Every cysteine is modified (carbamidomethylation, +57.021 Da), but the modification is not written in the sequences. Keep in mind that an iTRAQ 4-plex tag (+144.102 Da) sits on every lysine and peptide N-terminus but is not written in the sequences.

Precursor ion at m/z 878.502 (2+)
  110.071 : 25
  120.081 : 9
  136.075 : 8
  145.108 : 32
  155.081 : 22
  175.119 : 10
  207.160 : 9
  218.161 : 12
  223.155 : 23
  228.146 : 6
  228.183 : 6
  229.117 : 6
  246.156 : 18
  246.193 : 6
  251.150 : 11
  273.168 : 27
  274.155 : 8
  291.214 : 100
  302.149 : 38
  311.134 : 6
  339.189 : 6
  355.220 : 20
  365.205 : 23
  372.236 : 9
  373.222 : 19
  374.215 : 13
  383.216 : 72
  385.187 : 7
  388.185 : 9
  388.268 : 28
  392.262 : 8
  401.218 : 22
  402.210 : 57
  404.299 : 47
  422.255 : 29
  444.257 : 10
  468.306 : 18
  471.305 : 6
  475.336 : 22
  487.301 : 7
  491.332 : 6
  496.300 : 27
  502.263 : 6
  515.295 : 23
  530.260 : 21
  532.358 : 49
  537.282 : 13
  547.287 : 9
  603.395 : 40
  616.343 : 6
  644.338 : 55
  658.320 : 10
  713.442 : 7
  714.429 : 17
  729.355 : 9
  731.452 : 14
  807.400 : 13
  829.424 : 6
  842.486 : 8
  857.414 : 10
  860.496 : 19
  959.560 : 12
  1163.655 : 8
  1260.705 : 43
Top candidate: THLPGFVEQAGALK
Certainty: confident, 99%
Alternative assignments: none
Share of listed intensity explained: 63%
Bonds covered: 12 of 13
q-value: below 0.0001
Taxon: Mus musculus
Labelled peaks: 110.071 is imm(H) | 120.081 is imm(F) | 145.108 is whole tag | 155.081 is int PG | 218.161 is a1 | 223.155 is int HL-CO | 229.117 is int VE | 246.156 is b1 | 251.150 is int HL | 291.214 is y1 | 302.149 is int PGF | 355.220 is a2 | 365.205 is b2-H2O | 383.216 is b2 | 401.218 is int PGFV | 404.299 is y2 | 468.306 is a3 | 475.336 is y3 | 496.300 is b3 | 530.260 is int PGFVE | 532.358 is y4 | 603.395 is y5 | 658.320 is int PGFVEQ | 714.429 is y6-NH3 | 731.452 is y6 | 842.486 is y7-H2O | 860.496 is y7 | 959.560 is y8 | 1163.655 is y10 | 1260.705 is y11

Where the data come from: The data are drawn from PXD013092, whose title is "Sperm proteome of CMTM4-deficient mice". The analysed material came from Mus musculus. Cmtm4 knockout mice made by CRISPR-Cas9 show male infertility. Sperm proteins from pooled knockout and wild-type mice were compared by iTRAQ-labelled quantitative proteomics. Experimental condition: material: sperm; itraq mix: Cmtm4 knockout and wild type. Proteolysis: trypsin. Data acquired on Q Exactive.